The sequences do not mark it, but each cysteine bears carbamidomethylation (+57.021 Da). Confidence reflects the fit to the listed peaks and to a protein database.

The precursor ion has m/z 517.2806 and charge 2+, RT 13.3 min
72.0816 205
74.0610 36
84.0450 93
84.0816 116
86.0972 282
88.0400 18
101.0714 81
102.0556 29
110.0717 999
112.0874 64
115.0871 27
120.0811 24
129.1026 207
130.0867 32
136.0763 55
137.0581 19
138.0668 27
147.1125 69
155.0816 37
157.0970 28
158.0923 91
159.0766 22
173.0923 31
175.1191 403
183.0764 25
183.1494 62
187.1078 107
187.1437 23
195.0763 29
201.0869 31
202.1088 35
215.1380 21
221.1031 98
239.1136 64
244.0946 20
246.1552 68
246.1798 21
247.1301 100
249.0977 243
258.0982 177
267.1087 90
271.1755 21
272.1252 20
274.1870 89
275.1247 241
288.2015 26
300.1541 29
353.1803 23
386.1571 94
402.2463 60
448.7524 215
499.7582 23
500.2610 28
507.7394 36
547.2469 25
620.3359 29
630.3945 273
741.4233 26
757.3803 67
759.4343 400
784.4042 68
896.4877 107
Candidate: HHEGALTLR, 99%
Precursor error: +0.2 ppm
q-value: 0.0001
Source protein: histidine kinase (MXAN_6029, Q1CZK9)
Neutral mass: 1032.547 Da
Order not fixed by the main ion series: G4-T7
Annotated peaks: 175.12 (y1), 288.20 (y2), 630.39 (y6), 759.43 (y7), 896.49 (y8), 448.75 (y8(2+)), 275.12 (b2), 158.09 (y1-NH3), 271.18 (y2-NH3), 741.42 (y7-H2O), 386.16 (b3-H2O), 247.13 (a2), 187.14 (int(LT-CO)), 215.14 (int(LT)), 239.11 (int(HE-CO)), 249.10 (int(HE-H2O)), 267.11 (int(HE)), 74.06 (immonium T), 84.05 (immonium E-H2O), 86.10 (immonium L/I), 102.06 (immonium E), 110.07 (immonium H), 112.09 (immonium R-NH3)

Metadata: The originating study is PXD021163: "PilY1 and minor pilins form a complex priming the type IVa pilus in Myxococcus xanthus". The specimen is from Myxococcus xanthus DK 1622. The sample: strain: DK1622 derivative. Digestion: trypsin. Instrument for these spectra: Q Exactive.